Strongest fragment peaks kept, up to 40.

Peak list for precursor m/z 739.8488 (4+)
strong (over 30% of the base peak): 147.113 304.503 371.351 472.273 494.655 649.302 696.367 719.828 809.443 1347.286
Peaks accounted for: 147.113 y1 | 472.273 y4 | 696.367 y6 | 809.443 y7
Candidates:
1) TM(+15.99)ETLHLEYFEEAM(+15.99)NYLLSHPEVK: 60%
2) anything else: 40%

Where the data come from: Origin (species): Homo sapiens. Recorded for this sample: material: cells; extract: streptavidin pull-down of biotinylated proteins. Peptides were generated by digestion with trypsin. For these measurements the instrument was Q Exactive HF. Processing: isotope clusters collapsed and converted to charge 1; other peaks left as measured.